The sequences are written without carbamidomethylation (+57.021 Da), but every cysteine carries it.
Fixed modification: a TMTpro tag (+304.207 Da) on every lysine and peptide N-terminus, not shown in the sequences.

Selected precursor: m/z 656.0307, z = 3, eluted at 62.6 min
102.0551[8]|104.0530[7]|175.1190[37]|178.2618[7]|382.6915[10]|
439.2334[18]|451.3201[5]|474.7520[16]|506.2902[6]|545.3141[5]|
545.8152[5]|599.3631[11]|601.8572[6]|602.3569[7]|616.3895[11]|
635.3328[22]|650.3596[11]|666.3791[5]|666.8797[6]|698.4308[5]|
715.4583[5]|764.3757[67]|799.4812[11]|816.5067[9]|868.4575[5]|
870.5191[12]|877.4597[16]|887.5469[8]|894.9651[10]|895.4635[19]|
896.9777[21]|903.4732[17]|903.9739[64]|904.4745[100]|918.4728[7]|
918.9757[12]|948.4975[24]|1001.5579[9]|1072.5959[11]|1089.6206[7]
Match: SNEEIAMATVTALRR 99%
Calculated monoisotopic mass: 1965.0638 Da; Precursor error: +3.3 ppm; Specificity: one end was not made by the enzyme; Order not fixed by the main ion series: S1-N2, T11-R14
Peak annotations:
  175.1190 y1+
  616.3895 y5+
  715.4583 y6+
  816.5067 y7+
  887.5469 y8+
  1089.6206 y10+
  545.3141 y10++
  601.8572 y11++
  666.3791 y12++
  506.2902 b2+
  635.3328 b3+
  764.3757 b4+
  877.4597 b5+
  948.4975 b6+
  599.3631 y5-NH3+
  698.4308 y6-NH3+
  799.4812 y7-NH3+
  870.5191 y8-NH3+
  1001.5579 y9-NH3+
  1072.5959 y10-NH3+
  650.3596 prec-NH3+++
  102.0551 imm(E)
  104.0530 imm(M)
  545.8152 y10++ isotope
  602.3569 y11++ isotope
  666.8797 y12++ isotope

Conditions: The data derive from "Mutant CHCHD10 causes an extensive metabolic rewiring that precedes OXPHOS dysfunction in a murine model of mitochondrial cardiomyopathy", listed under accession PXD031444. The sample was sourced from Mus musculus. The sample: material: heart. Peptides were produced with trypsin as the protease. Instrument used: Orbitrap Fusion Lumos. Fragmentation used: HCD.